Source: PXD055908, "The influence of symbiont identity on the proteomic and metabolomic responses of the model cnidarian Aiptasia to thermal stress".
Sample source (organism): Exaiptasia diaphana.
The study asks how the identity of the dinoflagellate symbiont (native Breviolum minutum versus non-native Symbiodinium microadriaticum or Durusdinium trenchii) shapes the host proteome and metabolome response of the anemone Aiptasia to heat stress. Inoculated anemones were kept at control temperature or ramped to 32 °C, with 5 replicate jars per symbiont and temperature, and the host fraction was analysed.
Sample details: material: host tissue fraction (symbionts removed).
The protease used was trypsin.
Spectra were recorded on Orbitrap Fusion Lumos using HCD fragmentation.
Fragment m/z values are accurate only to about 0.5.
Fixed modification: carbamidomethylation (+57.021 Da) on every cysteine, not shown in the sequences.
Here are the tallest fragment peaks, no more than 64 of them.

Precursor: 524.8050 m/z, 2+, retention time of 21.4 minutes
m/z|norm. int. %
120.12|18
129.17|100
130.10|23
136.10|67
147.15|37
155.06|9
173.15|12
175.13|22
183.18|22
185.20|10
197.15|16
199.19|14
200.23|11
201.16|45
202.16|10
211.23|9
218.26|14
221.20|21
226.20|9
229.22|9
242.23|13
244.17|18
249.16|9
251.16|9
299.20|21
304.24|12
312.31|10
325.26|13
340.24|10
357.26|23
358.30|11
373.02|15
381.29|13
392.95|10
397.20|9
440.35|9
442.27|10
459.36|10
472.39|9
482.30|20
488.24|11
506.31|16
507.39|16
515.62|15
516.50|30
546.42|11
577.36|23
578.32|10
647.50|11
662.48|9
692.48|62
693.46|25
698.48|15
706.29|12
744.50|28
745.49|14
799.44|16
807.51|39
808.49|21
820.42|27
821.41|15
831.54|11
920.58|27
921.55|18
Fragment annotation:
- y1+, 147.15
- y2+, 218.26
- y3+, 381.29
- y4+, 482.30
- y6+, 692.48
- y7+, 807.51
- y8+, 920.58
- b2+, 242.23
- b3+, 357.26
- b7+, 831.54
- y1-H2O+, 129.17
- y2-NH3+, 201.16
- y5-H2O+, 577.36
- b3-NH3+, 340.24
- Y immonium, 136.10
- y6+ isotope, 693.46
- y7+ isotope, 808.49
- y8+ isotope, 921.55
Possible sequences:
* KLDPITYAK - 0.99
Mods: none | Chemical formula: C49H81N11O14 | Theoretical neutral mass: 1047.5964 Da | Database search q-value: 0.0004 | Source protein: Ras-related C3 botulinum toxin substrate 1 (A0A913XYU6) | Protein positions: 133-141 | Species: Exaiptasia diaphana | Measured neutral mass: 1047.595 Da | Order taken from the database: P4-I5